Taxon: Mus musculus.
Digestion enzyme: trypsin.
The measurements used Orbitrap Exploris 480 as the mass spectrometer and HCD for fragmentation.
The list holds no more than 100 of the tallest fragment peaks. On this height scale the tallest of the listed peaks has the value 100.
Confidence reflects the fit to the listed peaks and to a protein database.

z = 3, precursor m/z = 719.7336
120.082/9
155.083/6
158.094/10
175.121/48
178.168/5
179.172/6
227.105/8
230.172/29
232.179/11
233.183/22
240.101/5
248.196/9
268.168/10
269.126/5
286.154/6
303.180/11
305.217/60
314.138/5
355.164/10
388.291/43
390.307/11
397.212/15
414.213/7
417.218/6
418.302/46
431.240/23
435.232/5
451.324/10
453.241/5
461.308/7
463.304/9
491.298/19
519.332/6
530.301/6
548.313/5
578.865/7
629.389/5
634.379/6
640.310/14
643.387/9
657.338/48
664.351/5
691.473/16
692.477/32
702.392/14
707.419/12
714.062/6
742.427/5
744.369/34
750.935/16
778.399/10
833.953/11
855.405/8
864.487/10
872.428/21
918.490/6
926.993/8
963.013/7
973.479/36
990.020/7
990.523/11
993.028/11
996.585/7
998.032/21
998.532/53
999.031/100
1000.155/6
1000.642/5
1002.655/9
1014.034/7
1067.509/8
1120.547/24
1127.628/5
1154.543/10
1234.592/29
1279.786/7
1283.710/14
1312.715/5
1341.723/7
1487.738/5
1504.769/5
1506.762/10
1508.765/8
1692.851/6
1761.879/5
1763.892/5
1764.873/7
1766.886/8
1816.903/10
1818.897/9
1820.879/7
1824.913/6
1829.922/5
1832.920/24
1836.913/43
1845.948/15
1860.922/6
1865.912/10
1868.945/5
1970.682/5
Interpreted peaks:
- y1 +R, 175.121
- y2 +Q, 303.180
- y3 +Q, 431.240
- y5 +PE, 657.338
- y6 +S, 744.369
- y7 +Q, 872.428
- y8 +T, 973.479
- y9 +F, 1120.547
- y10 +N, 1234.592
- y11^2+ +K(tmtpro), 833.953
- b1 +(tmtpro)-W, 491.298
- b3^2+ +K(tmtpro)N, 519.332
- b5^2+ +FT, 643.387
- b6^2+ +Q, 707.419
- b7^2+ +S, 750.935
- y1-NH3, 158.094
- y2-NH3, 286.154
- y3-NH3, 414.213
- y5-NH3, 640.310
- y7-NH3, 855.405
- b5-H2O^2+, 634.379
- b7-NH3^2+, 742.427
- a1, 463.304
- p-NH3^3+, 714.062
- internal-SPE, 314.138
- internal-PEQ, 355.164
- imm F, 120.082
- cleaved tag, 305.217
Hits:
* (tmtpro)-WK(tmtpro)NFTQSPEQQR (confidence 99%)
Formula: C84[13C]14H151N23[15N]4O27; Calculated mass: 2156.1624 Da; Mass error: +7.7 ppm; Explained intensity: 36%; Bonds covered: 10 of 11; From protein: General receptor for phosphoinositides 1-associated scaffold protein (Tamalin, Q9JJA9); Protein's organism: Mus musculus